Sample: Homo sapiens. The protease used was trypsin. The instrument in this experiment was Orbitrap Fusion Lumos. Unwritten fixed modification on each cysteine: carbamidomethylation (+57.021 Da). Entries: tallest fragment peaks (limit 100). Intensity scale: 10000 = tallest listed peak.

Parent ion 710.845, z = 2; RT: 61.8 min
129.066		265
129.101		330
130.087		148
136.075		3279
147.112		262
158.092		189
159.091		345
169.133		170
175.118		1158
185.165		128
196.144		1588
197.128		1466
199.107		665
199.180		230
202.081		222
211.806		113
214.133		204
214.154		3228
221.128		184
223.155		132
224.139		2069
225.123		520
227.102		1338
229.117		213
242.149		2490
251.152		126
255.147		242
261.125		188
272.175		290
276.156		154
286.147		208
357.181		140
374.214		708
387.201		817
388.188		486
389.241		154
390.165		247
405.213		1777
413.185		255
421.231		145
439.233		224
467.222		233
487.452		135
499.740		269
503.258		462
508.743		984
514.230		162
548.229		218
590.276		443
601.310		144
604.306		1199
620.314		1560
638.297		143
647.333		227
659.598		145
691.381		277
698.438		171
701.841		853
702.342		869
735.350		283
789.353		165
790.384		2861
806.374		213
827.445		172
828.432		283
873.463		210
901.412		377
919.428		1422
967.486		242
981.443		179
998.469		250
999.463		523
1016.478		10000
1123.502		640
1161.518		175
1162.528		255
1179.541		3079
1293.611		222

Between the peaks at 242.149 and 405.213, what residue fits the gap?
Gap: 163.064 | Match: tyrosine (Y) | Residue mass: 163.063

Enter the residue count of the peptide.
11 amino acid residues.

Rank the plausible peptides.
QLYPEWTEAQR - 99%

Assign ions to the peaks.
136.075 [imm(Y)], 158.092 [y1-NH3], 159.091 [imm(W)], 175.118 [y1], 199.107 [int. PE-CO], 214.154 [a2], 224.139 [b2-H2O], 225.123 [b2-NH3], 227.102 [int. PE], 242.149 [b2], 261.125 [int. YP], 286.147 [y2-NH3], 374.214 [y3], 387.201 [b3-H2O], 388.188 [b3-NH3], 390.165 [int. YPE], 405.213 [b3], 413.185 [int. PEW], 499.740 [y8-H2O²⁺], 503.258 [y4], 508.743 [y8²⁺], 514.230 [int. PEWT], 590.276 [y9²⁺], 604.306 [y5], 701.841 [prec-H2O²⁺], 702.342 [prec-H2O²⁺+i], 790.384 [y6], 901.412 [b7-NH3], 919.428 [y7], 998.469 [y8-H2O], 1016.478 [y8], 1179.541 [y9]

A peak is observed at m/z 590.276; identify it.
m/z 590.276 is identified as y9²⁺, representing the last 9 residues (YPEWTEAQR), charge 2+.

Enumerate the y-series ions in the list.
y1, y3, y4, y5, y6, y7, y8 and y9.